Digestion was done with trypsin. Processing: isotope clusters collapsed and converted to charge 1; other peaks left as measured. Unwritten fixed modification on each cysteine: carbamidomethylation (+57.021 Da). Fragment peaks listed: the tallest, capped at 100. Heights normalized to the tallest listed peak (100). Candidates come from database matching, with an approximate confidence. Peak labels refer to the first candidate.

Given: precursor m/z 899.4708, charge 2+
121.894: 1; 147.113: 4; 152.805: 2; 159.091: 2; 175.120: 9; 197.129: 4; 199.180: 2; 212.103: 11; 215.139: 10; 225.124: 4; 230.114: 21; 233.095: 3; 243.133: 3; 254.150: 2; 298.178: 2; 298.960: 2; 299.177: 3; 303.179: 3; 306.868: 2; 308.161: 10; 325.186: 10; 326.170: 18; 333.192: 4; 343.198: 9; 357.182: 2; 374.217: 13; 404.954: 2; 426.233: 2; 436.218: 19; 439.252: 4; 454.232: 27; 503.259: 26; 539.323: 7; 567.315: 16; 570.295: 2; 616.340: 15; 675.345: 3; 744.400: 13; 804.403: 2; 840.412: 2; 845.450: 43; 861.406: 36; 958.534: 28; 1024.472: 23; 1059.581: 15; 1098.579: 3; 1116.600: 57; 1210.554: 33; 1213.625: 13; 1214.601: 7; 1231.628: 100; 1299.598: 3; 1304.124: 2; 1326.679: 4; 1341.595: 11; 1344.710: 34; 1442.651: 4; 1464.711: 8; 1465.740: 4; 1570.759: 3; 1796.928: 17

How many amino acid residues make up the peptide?
Residues: 16.

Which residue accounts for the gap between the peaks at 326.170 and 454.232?
The gap comes to 128.062. The residue that fits is glutamine (Q), residue mass 128.059.

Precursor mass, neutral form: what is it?
A neutral mass of 1796.927 Da follows from (m/z − 1.00728) × 2.

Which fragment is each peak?
- y(1) +R, 175.120
- y(2) +Q, 303.179
- y(3) +A, 374.217
- y(4) +E, 503.259
- y(5) +I, 616.340
- y(6) +Q, 744.400
- y(7) +T, 845.450
- y(8) +L, 958.534
- y(9) +T, 1059.581
- y(10) +G, 1116.600
- y(11) +D, 1231.628
- y(12) +I, 1344.710
- b(2) +(-17.03)-QL, 225.124
- b(3) +T, 326.170
- b(4) +Q, 454.232
- b(5) +I, 567.315
- b(8) +DGT, 840.412
- y(10)-H2O, 1098.579
- y(11)-H2O, 1213.625
- y(11)-NH3, 1214.601
- b(3)-H2O, 308.161
- b(4)-H2O, 436.218
- a(2), 197.129
- a(3), 298.178
- a(4), 426.233
- a(5), 539.323
- internal TQ-H2O, 212.103
- internal LT, 215.139
- internal TQ, 230.114
- internal IE, 243.133
- internal LTQ-H2O, 325.186
- internal LTQ, 343.198

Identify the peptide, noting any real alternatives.
(-17.03)-QLTQIDGTLTQIEAQR, 99%

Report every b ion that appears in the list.
b2, b3, b4, b5 and b8.

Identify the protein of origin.
Charged multivesicular body protein 4 (Snf7, A0A1V0JHU9, Spodoptera frugiperda), residues 75 to 90; the same sequence is also encoded elsewhere (other genes: 2).